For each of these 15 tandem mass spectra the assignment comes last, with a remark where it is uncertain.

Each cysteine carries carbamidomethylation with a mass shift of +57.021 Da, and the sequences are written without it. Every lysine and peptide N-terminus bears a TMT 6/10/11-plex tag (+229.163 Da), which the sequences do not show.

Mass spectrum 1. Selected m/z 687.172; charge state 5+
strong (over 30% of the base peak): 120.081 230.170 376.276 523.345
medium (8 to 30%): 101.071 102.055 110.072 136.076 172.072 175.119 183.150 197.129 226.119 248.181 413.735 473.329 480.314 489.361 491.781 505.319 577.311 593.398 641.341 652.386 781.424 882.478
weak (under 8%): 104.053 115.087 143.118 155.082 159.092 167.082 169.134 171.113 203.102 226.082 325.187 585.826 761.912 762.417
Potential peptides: none found
Measured neutral mass: 3430.824 Da

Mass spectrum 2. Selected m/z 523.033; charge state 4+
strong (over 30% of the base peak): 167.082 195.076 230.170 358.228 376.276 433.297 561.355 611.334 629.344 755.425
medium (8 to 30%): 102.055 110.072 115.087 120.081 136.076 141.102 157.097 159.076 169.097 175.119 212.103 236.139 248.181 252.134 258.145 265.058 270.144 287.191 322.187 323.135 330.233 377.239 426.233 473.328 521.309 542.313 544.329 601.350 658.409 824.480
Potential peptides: {"GAPSSPATGVLPS(ph)PQGK": "90%"}
Species: Homo sapiens
Measured neutral mass: 2088.103 Da
Residues the ladder does not order: P3-S4, P6-S13
Matched peaks:
AP-CO internal 141.102
GV internal 157.097
TG internal 159.076
AP internal 169.097
tag ion 230.170
PAT-H2O internal 252.134
TGV internal 258.145
PS(ph) internal 265.058
PAT internal 270.144
b1 287.191
a2 330.233
b2 358.228
y1 376.276
PATGV internal 426.233
y2 433.297
b4 542.313
y3-NH3 544.329
y3 561.355
a5 601.350
b5-H2O 611.334
b5 629.344
y4 658.409
y6-H3PO4 824.480

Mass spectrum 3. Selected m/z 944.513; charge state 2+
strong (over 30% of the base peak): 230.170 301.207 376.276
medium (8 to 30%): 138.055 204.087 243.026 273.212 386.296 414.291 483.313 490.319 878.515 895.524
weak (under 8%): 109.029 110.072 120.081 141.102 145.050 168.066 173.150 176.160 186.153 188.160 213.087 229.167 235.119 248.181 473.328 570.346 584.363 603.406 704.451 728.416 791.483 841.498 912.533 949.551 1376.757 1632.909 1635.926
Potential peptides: {"AIS(ph)TGSLASSTLNK": "85%", "AISTGS(ph)LASSTLNK": "5%", "AIST(ph)GSLASSTLNK": "5%"}
Species: Homo sapiens
Measured neutral mass: 1887.011 Da
Residues the ladder does not order: S3-L7
Matched peaks (best match):
tag ion 230.170
a1 273.212
b1 301.207
y1 376.276
a2 386.296
b2 414.291
b3-H3PO4 483.313
y2 490.319
b4-H3PO4 584.363
y3 603.406
y4 704.451
b6-H3PO4 728.416
y5 791.483
b7-H3PO4 841.498
y6 878.515
precursor-H3PO4^2 895.524
b8-H3PO4 912.533
y7 949.551
y12-H3PO4 1376.757

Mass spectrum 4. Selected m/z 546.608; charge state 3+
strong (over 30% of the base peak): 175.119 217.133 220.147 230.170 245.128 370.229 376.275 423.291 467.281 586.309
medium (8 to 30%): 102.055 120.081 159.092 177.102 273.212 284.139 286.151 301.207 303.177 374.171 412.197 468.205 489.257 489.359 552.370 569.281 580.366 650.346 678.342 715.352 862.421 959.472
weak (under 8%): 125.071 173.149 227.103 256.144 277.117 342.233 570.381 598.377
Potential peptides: {"AS(ph)PLPFEPWQR picked at isotope +1": "99%"}
Species: Homo sapiens
Measured neutral mass: 1636.802 Da (M+1 peak)
Residues the ladder does not order: P3-L4
Matched peaks:
imm. E 102.055
imm. F 120.081
imm. W 159.092
y1 175.119
PF-CO internal 217.133
EP internal 227.103
tag ion 230.170
PF internal 245.128
PW-CO internal 256.144
a1 273.212
FE internal 277.117
PW internal 284.139
y2-NH3 286.151
b1 301.207
y2 303.177
b2-H3PO4 370.229
PFE internal 374.171
PWQ internal 412.197
b3-H3PO4 467.281
b2 468.205
y3 489.257
y4-NH3 569.281
b4-H3PO4 580.366
y4 586.309
a4 650.346
b4 678.342
y5 715.352
y6 862.421
y7 959.472

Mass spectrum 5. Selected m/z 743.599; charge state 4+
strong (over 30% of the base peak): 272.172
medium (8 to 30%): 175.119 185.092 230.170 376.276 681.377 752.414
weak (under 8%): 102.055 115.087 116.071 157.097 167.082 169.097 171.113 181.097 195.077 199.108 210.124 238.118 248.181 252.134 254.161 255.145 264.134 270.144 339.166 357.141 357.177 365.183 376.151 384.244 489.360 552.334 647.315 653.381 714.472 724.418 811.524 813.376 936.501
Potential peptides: not identified
Measured neutral mass: 2970.367 Da

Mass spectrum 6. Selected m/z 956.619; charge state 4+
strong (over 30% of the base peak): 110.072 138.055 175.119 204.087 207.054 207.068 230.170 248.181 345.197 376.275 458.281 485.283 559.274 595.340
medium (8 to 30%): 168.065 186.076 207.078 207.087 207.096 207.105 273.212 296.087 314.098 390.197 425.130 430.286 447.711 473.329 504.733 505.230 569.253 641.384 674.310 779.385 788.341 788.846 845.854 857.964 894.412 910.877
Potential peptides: no reliable match
Measured neutral mass: 3822.447 Da

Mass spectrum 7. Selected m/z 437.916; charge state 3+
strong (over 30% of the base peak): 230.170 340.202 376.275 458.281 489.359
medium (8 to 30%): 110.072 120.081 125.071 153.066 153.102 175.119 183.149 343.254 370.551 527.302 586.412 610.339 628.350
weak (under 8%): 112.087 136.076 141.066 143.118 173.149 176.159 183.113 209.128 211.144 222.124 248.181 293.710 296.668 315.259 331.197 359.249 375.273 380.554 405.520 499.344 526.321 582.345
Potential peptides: {"LDS(ph)TPLK": "70%", "LDST(ph)PLK": "25%"}
Species: Homo sapiens
Measured neutral mass: 1310.726 Da
Matched peaks (best match):
PL-CO internal 183.149
PL internal 211.144
tag ion 230.170
y3^2 293.710
a1 315.259
b1 343.254
y1-NH3 359.249
y1 376.275
b2 458.281
y2 489.359
b3-H3PO4 527.302
y3 586.412
b4-H3PO4 628.350

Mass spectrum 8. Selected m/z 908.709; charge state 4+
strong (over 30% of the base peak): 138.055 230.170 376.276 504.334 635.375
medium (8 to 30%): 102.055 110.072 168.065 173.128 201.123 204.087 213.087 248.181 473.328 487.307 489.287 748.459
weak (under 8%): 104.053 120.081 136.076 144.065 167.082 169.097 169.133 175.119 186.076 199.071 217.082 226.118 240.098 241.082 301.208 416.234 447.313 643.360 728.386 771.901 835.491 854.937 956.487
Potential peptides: not identified
Measured neutral mass: 3630.807 Da

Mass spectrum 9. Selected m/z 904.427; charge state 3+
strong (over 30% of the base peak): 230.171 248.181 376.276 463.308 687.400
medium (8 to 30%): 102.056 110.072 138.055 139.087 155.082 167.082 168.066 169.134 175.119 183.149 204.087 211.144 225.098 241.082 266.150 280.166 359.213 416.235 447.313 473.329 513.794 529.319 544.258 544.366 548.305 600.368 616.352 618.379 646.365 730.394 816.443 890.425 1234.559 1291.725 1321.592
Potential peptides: {"EGLSNCNTESPVS(ph)PLESHSK picked at isotope +1": "75%", "EGLSNCN(deam)TESPVS(ph)PLESHSK": "15%"}
Species: Homo sapiens
Measured neutral mass: 2710.259 Da (M+1 peak)
Matched peaks (best match):
imm. E 102.056
imm. H 110.072
PL-CO internal 183.149
PL internal 211.144
SH internal 225.098
tag ion 230.171
b1 359.213
y1 376.276
b2 416.235
y2 463.308
y7^2 513.794
b3 529.319
y8-H3PO4^2 548.305
y3 600.368
b4 616.352
y10-H3PO4^2 646.365
y4 687.400
b5 730.394
y5 816.443
b6 890.425
b9 1234.559
y10-H3PO4 1291.725
b10 1321.592

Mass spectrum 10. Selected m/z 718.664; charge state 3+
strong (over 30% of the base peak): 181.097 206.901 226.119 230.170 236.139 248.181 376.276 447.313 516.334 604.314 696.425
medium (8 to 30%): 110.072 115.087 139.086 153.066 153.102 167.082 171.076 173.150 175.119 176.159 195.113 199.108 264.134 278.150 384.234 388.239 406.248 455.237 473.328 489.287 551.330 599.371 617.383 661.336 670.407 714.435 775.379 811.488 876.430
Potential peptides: {"SATDGNTSTT(ph)PPTS(ph)AK": "45%", "SATDGNTS(ph)TTPPTS(ph)AK": "35%", "SATDGNTST(ph)TPPTS(ph)AK": "15%"}
Species: Homo sapiens
Measured neutral mass: 2152.970 Da
Matched peaks (best match):
tag ion 230.170
y1 376.276
b2 388.239
y6-H3PO4^2 406.248
y2 447.313
y6^2 455.237
b3 489.287
y3-H3PO4 516.334
b4 604.314
y4-H3PO4 617.383
b5 661.336
y5-H3PO4 714.435
b6 775.379
y6-H3PO4 811.488
b7 876.430

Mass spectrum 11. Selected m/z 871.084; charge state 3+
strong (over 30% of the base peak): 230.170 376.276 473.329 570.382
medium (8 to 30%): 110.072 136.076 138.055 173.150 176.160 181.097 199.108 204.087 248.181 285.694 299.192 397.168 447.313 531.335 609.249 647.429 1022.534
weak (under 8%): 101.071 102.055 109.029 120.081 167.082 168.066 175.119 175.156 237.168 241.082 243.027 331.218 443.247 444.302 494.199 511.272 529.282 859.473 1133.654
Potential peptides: unassigned
Measured neutral mass: 2610.230 Da

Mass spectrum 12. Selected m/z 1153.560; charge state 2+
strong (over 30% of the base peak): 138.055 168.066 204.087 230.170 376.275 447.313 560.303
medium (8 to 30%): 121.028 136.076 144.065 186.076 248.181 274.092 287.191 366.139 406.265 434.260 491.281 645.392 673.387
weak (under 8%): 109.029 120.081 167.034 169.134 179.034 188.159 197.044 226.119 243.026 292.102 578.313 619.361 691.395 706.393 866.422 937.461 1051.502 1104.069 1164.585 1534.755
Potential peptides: {"GFGS(ph)LPCILNACSGDAK picked at isotope +1": "99%"}
Species: Homo sapiens
Measured neutral mass: 2305.105 Da (M+1 peak)
Residues the ladder does not order: S4-L5, P6-I8, G14-D15
Matched peaks:
imm. F 120.081
tag ion 230.170
b1 287.191
y1 376.275
a2 406.265
b2 434.260
y2 447.313
b3 491.281
b4-H3PO4 560.303
y4 619.361
b5-H3PO4 673.387
y5 706.393
y6 866.422
y7 937.461
y8 1051.502
precursor-H3PO4^2 1104.069
y9 1164.585
y12 1534.755

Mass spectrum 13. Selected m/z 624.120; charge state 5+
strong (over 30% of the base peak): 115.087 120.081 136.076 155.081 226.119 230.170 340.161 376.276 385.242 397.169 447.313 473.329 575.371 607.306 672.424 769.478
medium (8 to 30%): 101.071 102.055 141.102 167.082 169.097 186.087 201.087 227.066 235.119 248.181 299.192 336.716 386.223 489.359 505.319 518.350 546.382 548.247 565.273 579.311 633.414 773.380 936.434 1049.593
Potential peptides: unassigned
Measured neutral mass: 3115.564 Da

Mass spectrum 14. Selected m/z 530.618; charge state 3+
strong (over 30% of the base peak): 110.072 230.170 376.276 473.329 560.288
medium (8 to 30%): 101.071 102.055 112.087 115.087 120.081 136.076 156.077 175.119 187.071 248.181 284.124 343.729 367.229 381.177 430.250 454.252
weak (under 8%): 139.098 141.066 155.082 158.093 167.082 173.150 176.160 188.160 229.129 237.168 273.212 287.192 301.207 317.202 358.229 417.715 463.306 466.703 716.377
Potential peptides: none found
Measured neutral mass: 1588.832 Da

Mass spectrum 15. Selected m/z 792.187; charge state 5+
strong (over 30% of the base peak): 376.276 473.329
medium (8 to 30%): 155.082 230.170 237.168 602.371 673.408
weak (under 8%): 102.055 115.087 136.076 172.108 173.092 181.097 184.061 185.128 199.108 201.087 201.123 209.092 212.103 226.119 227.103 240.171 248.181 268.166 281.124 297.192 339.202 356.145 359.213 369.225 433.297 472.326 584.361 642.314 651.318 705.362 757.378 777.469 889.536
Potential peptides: no reliable match
Measured neutral mass: 3955.899 Da

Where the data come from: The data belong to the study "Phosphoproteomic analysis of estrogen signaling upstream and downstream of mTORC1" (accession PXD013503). The sample is from Homo sapiens. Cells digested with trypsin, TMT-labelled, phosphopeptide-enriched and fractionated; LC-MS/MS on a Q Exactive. Acquisition was done on Q Exactive.